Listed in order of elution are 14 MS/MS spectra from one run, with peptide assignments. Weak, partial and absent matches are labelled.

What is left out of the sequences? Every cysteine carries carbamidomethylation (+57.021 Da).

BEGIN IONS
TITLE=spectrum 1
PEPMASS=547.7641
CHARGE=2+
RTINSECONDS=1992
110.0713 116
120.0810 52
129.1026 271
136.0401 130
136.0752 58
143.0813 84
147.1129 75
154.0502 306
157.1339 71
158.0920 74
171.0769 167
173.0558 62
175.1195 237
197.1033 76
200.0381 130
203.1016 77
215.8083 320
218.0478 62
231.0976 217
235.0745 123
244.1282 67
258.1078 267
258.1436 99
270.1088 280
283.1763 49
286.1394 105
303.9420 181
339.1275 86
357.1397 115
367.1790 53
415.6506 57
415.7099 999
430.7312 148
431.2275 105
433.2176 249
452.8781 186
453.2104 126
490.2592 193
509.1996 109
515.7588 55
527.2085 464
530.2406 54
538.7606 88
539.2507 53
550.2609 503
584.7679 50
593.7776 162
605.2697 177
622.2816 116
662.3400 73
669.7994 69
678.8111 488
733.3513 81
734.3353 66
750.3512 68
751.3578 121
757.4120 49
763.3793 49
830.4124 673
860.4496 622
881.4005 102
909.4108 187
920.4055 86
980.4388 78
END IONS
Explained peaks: [(175.1195, "y1"), (490.2592, "y4"), (734.3353, "y6"), (881.4005, "y7"), (605.2697, "b5"), (920.4055, "b8"), (158.0920, "y1-NH3"), (197.1033, "b2-NH3"), (538.7606, "precursor-H2O²⁺"), (539.2507, "precursor-NH3²⁺"), (120.0810, "F immonium")]
Interpretation: GRFEDVSER, probable, 90%
Chemical formula: C45H71N15O17 | Intensity explained: 11% | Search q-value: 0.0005

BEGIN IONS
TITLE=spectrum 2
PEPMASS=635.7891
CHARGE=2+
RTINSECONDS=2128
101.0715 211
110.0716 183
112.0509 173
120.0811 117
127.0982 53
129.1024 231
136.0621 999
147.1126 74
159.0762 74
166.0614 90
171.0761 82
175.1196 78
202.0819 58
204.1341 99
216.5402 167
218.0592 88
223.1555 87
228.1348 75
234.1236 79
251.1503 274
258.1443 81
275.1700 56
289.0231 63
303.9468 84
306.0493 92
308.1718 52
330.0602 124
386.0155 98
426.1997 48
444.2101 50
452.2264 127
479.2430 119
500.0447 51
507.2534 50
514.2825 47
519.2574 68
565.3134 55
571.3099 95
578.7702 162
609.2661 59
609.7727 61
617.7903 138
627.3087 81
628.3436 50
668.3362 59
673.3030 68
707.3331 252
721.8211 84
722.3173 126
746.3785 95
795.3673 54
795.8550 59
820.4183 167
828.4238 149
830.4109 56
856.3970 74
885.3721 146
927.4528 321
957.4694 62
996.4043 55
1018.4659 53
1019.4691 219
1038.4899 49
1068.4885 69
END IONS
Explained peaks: [(147.1126, "y1"), (722.3173, "y6"), (885.3721, "y7"), (159.0762, "b2"), (258.1443, "b3"), (129.1024, "y1-H2O"), (996.4043, "y8-NH3"), (101.0715, "Q immonium")]
Interpretation: SAVQYAECQSK, probable, 90%
Chemical formula: C52H83N15O20S | Intensity explained: 13% | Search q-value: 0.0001

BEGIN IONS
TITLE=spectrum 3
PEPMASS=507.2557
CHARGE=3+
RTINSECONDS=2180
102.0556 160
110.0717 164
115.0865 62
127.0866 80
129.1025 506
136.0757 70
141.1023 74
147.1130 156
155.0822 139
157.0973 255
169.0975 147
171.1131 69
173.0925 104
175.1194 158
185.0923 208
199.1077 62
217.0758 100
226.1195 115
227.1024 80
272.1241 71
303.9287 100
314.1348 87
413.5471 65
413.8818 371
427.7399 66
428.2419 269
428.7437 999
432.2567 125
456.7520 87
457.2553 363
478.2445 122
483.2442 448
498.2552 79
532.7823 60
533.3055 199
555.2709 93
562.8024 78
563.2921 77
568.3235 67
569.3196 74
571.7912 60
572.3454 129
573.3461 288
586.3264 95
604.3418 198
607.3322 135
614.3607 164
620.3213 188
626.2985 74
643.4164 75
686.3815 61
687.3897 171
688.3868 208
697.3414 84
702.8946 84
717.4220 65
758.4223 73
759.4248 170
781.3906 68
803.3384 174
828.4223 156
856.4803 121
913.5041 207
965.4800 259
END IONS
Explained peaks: [(175.1194, "y1"), (607.3322, "y5"), (781.3906, "y7"), (965.4800, "y9"), (483.2442, "y9²⁺"), (532.7823, "y10²⁺"), (478.2445, "y14³⁺"), (185.0923, "b2"), (314.1348, "b3"), (157.0973, "a2"), (102.0556, "E immonium"), (110.0717, "H immonium")]
Interpretation: SPEAAVPSSSPHTPR, probable, 95%
Chemical formula: C64H102N20O23 | Intensity explained: 21% | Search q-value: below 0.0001

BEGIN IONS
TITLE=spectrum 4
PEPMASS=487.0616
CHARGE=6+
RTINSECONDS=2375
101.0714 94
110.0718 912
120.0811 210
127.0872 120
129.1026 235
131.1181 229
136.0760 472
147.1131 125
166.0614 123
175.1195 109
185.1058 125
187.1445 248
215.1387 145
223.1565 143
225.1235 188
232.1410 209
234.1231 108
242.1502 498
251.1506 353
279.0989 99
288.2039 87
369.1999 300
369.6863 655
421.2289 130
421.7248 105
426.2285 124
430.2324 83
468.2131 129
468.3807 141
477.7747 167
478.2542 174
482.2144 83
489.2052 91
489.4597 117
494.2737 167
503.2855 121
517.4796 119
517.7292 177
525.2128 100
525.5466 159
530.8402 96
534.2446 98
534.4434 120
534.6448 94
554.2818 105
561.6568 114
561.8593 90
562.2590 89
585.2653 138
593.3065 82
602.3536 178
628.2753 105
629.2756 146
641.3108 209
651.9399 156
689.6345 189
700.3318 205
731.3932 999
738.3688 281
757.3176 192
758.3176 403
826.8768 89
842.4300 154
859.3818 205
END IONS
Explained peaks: [(175.1195, "y1"), (232.1410, "y2"), (369.1999, "y3"), (185.1058, "y3²⁺"), (554.2818, "y5"), (641.3108, "y6"), (738.3688, "y7"), (369.6863, "y7²⁺"), (426.2285, "y8²⁺"), (468.2131, "y24⁶⁺"), (251.1506, "b2"), (127.0872, "b3³⁺"), (494.2737, "b4"), (689.6345, "b17³⁺"), (223.1565, "a2"), (101.0714, "Q immonium"), (110.0718, "H immonium"), (120.0811, "F immonium"), (136.0760, "Y immonium"), (468.3807, "y24⁶⁺ iso1")]
Interpretation: LHKDDRDANFHCAAHYDLPSGQHGR, probable, 90%
Chemical formula: C123H181N43O39S | Intensity explained: 40% | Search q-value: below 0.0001

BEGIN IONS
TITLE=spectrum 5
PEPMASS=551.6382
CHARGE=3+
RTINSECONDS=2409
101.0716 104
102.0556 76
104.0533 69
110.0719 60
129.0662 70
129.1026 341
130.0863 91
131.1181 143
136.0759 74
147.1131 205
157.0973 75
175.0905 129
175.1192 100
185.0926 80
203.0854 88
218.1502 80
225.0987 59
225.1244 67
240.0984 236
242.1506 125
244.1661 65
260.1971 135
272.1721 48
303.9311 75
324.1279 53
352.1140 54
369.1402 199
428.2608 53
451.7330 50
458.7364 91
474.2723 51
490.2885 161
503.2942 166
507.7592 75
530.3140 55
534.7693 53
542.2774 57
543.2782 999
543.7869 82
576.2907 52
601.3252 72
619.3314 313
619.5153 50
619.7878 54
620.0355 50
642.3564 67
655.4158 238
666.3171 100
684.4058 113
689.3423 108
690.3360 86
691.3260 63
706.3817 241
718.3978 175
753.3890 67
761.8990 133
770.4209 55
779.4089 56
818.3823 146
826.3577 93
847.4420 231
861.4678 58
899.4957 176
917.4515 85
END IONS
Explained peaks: [(147.1131, "y1"), (218.1502, "y2"), (655.4158, "y6"), (706.3817, "y13²⁺"), (242.1506, "b2"), (129.1026, "y1-H2O"), (130.0863, "y1-NH3"), (761.8990, "y14-NH3²⁺"), (225.1244, "b2-NH3"), (101.0716, "Q immonium"), (102.0556, "E immonium")]
Interpretation: LQGGKEEQQPLQVAK, probable, 90%
Chemical formula: C71H121N21O24 | Intensity explained: 22% | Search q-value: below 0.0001
Probable co-eluting peptide: SPVETCGVPR (2+), giving y1 175.1192, b2 185.0926, y2 272.1721, y4 428.2608, y6 689.3423, y7 818.3823, y8 917.4515

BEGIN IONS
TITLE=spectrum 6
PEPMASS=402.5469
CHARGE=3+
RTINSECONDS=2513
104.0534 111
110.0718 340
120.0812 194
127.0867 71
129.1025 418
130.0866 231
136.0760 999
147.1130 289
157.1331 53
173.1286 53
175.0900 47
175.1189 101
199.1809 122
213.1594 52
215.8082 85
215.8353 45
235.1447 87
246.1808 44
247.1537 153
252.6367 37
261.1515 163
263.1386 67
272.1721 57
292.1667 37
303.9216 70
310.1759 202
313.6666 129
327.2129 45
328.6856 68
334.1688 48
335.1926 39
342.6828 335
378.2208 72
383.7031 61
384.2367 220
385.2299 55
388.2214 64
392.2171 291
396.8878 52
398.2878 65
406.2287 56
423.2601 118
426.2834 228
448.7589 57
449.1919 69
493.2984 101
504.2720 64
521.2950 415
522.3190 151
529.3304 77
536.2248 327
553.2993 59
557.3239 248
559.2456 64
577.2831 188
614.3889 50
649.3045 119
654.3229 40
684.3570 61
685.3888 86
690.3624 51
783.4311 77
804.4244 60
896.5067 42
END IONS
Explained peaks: [(175.1189, "y1"), (449.1919, "y3"), (536.2248, "y4"), (649.3045, "y5"), (327.2129, "b3"), (426.2834, "b4"), (557.3239, "b5"), (398.2878, "a4"), (529.3304, "a5"), (104.0534, "M immonium")]
Interpretation: RAVVMISCNR, probable, 90%
Chemical formula: C48H88N18O14S2 | Intensity explained: 16% | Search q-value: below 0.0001
Probable co-eluting peptide: RLNHYVLYK (3+), giving y1 147.1130, y2 310.1759, b3 384.2367, y3 423.2601, b4 521.2950, b5 684.3570, y5 685.3888, b6 783.4311, b7 896.5067

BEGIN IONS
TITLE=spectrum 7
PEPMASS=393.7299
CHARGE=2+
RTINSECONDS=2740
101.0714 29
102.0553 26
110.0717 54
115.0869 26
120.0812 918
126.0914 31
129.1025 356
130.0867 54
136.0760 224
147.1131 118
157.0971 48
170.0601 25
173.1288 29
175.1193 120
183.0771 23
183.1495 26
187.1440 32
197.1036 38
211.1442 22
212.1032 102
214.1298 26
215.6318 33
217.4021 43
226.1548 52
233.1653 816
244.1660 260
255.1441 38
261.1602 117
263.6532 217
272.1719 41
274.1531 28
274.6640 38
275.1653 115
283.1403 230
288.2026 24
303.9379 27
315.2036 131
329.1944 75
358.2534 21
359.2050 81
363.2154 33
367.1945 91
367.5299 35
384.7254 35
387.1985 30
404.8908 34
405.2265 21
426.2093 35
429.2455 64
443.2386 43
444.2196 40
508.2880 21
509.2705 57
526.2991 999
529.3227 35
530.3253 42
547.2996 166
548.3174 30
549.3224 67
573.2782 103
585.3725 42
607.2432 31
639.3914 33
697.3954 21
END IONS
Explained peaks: [(147.1131, "y1"), (244.1660, "y2"), (315.2036, "y3"), (429.2455, "y4"), (526.2991, "y5"), (263.6532, "y5²⁺"), (261.1602, "b2"), (129.1025, "y1-H2O"), (130.0867, "y1-NH3"), (226.1548, "y2-H2O"), (509.2705, "y5-NH3"), (233.1653, "a2"), (384.7254, "precursor-H2O²⁺"), (183.1495, "int LP-CO"), (211.1442, "int LP"), (212.1032, "int PN"), (283.1403, "int PNA"), (120.0812, "F immonium")]
Interpretation: FLPNAPK, secure, 99%
Chemical formula: C38H59N9O9 | Intensity explained: 67% | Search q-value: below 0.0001

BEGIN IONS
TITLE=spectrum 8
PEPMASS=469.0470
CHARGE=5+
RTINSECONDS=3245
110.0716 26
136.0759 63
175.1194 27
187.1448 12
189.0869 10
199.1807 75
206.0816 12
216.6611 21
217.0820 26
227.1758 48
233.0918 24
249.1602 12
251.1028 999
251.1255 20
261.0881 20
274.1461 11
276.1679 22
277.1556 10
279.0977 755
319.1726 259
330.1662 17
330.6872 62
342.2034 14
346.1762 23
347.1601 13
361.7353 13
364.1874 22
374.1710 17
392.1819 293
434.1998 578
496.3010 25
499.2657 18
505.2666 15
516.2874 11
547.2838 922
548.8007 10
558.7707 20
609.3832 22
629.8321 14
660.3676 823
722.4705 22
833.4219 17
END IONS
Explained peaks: [(175.1194, "y1"), (276.1679, "y2"), (499.2657, "y9²⁺"), (374.1710, "y3-NH3"), (110.0716, "H immonium")]
Interpretation: LDRDSLVHSSPHVALSHVDTR, uncertain, 60%; else none of these, uncertain, 40%
Probable co-eluting peptide: DYLIDGSR (2+), giving b2 279.0977, y3 319.1726, b3 392.1819, y4 434.1998, b4 505.2666, y5 547.2838, y6 660.3676

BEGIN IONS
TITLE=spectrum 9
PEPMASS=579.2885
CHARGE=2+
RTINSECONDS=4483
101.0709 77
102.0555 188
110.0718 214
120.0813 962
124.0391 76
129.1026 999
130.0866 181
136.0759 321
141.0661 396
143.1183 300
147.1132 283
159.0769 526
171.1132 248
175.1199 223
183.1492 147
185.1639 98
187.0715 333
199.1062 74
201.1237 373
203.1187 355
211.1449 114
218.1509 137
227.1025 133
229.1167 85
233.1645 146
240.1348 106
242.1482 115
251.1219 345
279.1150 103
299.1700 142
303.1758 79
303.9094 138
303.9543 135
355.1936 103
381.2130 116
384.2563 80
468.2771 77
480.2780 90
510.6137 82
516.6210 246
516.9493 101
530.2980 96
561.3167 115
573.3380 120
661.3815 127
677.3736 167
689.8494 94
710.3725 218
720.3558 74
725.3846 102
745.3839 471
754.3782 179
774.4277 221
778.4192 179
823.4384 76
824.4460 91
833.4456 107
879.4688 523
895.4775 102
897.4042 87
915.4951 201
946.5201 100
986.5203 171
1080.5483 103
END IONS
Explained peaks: [(175.1199, "y1"), (530.2980, "y4"), (677.3736, "y5"), (778.4192, "y6"), (879.4688, "y7"), (279.1150, "b2"), (251.1219, "a2"), (101.0709, "Q immonium"), (120.0813, "F immonium")]
Interpretation: FMTTFNQLR, probable, 90%
Chemical formula: C52H80N14O14S | Intensity explained: 21% | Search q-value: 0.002
Probable co-eluting peptide: GIAGLGDVAEVR (2+), giving b2 171.1132, b3 242.1482, b4 299.1700, y5 573.3380, y7 745.3839, y9 915.4951, y10 986.5203

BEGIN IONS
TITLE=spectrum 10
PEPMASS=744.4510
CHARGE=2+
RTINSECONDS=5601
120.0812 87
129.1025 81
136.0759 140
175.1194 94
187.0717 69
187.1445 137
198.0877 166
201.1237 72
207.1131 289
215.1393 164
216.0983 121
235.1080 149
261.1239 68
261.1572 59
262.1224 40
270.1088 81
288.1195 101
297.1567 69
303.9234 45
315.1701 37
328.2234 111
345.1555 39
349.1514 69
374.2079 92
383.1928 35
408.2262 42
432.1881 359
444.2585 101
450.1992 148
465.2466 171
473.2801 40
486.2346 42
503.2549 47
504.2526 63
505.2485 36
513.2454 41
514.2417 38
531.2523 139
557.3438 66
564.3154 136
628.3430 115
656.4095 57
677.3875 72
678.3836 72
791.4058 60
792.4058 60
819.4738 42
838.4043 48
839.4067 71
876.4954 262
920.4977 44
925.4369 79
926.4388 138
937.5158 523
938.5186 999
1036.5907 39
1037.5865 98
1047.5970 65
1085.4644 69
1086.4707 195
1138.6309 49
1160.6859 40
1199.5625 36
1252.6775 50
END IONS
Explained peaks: [(175.1194, "y1"), (1047.5970, "y9"), (215.1393, "b2"), (328.2234, "b3"), (187.1445, "a2"), (120.0812, "F immonium")]
Interpretation: TLLLHPAIFGLHR, probable, 90%
Chemical formula: C71H114N20O15 | Intensity explained: 9% | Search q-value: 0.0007
Probable co-eluting peptide: GETLCSGFCLWR (2+), giving b2 187.0717, b3 288.1195, y6 838.4043, y7 925.4369, y8 1085.4644

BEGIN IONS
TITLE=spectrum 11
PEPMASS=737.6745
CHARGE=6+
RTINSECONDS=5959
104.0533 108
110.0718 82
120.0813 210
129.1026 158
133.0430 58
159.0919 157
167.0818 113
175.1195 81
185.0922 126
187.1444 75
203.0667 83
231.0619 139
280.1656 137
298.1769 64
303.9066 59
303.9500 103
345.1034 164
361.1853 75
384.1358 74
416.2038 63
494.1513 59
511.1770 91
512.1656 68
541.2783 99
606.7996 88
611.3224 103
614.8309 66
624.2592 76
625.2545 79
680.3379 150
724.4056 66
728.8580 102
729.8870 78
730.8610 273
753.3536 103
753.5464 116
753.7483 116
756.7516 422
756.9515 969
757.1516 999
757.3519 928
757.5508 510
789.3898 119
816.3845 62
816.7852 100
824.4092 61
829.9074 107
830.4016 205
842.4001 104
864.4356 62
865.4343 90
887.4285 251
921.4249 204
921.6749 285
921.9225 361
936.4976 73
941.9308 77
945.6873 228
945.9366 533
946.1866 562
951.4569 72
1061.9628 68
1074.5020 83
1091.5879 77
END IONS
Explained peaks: [(175.1195, "y1"), (611.3224, "y5"), (724.4056, "y6"), (541.2783, "y9²⁺"), (361.1853, "y9³⁺"), (606.7996, "y10²⁺"), (680.3379, "y11²⁺"), (730.8610, "y12²⁺"), (829.9074, "y14²⁺"), (951.4569, "y16²⁺"), (842.4001, "y21³⁺"), (231.0619, "b2"), (345.1034, "b3"), (511.1770, "b5-H2O"), (512.1656, "b5-NH3"), (624.2592, "b6-H2O"), (625.2545, "b6-NH3"), (203.0667, "a2"), (280.1656, "int PSL-H2O"), (298.1769, "int PSL"), (104.0533, "M immonium"), (110.0718, "H immonium"), (120.0813, "F immonium"), (133.0430, "C(cam) immonium"), (830.4016, "y14²⁺ iso1")]
Interpretation: DDNPSLPPFERPEAEAMCTSFKENPTTFMGHYLHEVAR, probable, 90%
Chemical formula: C193H286N52O62S3 | Intensity explained: 24% | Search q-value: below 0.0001

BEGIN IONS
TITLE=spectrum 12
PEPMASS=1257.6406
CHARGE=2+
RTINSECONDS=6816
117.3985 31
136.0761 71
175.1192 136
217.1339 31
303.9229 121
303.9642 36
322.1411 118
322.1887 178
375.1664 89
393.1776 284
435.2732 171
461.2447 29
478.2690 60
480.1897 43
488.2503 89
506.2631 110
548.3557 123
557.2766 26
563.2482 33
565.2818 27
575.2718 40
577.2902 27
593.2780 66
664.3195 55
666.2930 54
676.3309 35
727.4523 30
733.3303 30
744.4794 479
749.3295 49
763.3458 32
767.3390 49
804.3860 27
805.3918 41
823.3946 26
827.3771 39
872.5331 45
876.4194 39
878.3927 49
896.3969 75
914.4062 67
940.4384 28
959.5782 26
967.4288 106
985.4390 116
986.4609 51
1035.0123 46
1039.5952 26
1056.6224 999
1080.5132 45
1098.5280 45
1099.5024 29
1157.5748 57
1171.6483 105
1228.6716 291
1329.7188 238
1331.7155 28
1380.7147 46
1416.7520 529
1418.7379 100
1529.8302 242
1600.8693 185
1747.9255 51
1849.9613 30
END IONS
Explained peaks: [(175.1192, "y1"), (322.1887, "y2"), (435.2732, "y3"), (548.3557, "y4"), (744.4794, "y6"), (872.5331, "y7"), (959.5782, "y8"), (1056.6224, "y9"), (1171.6483, "y10"), (1228.6716, "y11"), (1329.7188, "y12"), (1416.7520, "y13"), (1529.8302, "y14"), (1600.8693, "y15"), (1747.9255, "y16"), (322.1411, "b3"), (393.1776, "b4"), (506.2631, "b5"), (666.2930, "b6"), (767.3390, "b7"), (914.4062, "b8"), (985.4390, "b9"), (1098.5280, "b10"), (727.4523, "y6-NH3"), (1039.5952, "y9-NH3"), (375.1664, "b4-H2O"), (488.2503, "b5-H2O"), (749.3295, "b7-H2O"), (896.3969, "b8-H2O"), (967.4288, "b9-H2O"), (1080.5132, "b10-H2O"), (478.2690, "a5"), (480.1897, "int CTFA"), (136.0761, "Y immonium")]
Interpretation: SAYALCTFALSTGDPSQPVLLFR, secure, 99%
Chemical formula: C114H176N28O34S | Intensity explained: 81% | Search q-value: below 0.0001

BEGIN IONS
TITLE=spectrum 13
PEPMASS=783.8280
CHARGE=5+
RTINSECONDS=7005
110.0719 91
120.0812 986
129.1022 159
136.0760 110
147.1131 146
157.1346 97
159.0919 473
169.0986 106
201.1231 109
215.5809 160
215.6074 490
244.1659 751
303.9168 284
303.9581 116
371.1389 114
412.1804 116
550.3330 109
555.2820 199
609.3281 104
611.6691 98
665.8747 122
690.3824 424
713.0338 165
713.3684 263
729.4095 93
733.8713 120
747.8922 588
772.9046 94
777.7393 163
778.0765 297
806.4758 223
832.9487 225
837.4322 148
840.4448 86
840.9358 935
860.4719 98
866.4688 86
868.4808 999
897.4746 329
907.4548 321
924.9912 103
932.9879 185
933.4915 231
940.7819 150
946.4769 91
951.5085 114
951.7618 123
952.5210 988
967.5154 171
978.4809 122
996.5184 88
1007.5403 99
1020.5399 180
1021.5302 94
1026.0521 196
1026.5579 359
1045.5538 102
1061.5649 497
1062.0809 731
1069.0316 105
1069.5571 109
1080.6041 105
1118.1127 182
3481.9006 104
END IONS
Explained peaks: [(147.1131, "y1"), (244.1659, "y2"), (729.4095, "y7"), (866.4688, "y8"), (967.5154, "y9"), (1080.6041, "y10"), (690.3824, "y13²⁺"), (747.8922, "y14²⁺"), (840.9358, "y15²⁺"), (897.4746, "y16²⁺"), (932.9879, "y17²⁺"), (201.1231, "b2"), (550.3330, "b5"), (832.9487, "b15²⁺"), (868.4808, "b16²⁺"), (611.6691, "b17³⁺"), (952.5210, "b18²⁺"), (1026.0521, "b19²⁺"), (1061.5649, "b20²⁺"), (1118.1127, "b21²⁺"), (129.1022, "y1-H2O"), (169.0986, "int AP"), (110.0719, "H immonium"), (120.0812, "F immonium"), (159.0919, "W immonium"), (933.4915, "y17²⁺ iso1"), (1026.5579, "b19²⁺ iso1")]
Interpretation: ISVIHTLQTDFRGPVAPAFALWDGELLTHSGLEVPK, probable, 90%
Chemical formula: C181H280N46O51 | Intensity explained: 61% | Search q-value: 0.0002

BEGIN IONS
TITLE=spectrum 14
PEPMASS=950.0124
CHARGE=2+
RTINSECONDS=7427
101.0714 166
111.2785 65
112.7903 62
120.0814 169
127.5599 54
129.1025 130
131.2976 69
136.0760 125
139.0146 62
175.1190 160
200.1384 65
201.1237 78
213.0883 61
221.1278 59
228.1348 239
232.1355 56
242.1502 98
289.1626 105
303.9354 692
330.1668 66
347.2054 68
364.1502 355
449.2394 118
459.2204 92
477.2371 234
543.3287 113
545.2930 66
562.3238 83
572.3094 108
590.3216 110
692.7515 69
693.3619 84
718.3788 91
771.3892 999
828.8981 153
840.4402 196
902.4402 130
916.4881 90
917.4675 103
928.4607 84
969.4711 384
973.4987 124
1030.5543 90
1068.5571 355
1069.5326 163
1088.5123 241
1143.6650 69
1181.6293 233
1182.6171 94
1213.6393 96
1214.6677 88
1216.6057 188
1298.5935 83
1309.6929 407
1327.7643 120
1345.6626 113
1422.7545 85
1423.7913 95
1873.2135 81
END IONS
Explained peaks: [(175.1190, "y1"), (289.1626, "y2"), (693.3619, "y5"), (840.4402, "y6"), (969.4711, "y7"), (1068.5571, "y8"), (1181.6293, "y9"), (1309.6929, "y10"), (1422.7545, "y11"), (364.1502, "b3"), (477.2371, "b4"), (590.3216, "b5"), (718.3788, "b6"), (459.2204, "b4-H2O"), (572.3094, "b5-H2O"), (221.1278, "a2"), (449.2394, "a4"), (562.3238, "a5"), (330.1668, "int TDL"), (101.0714, "Q immonium"), (120.0814, "F immonium"), (136.0760, "Y immonium")]
Interpretation: FTDLIQLVEFYQLNR, probable, 90%
Chemical formula: C89H135N21O25 | Intensity explained: 42% | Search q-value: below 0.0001

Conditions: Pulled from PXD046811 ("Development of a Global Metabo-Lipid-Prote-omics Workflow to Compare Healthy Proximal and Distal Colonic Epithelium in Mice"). Taxon: Mus musculus. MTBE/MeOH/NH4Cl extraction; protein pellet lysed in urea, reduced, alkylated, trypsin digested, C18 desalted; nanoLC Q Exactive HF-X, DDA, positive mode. Conditions of this sample: genotype: wild type; health: healthy. Digested with trypsin. Note that the data were acquired on Q Exactive HF-X with HCD fragmentation.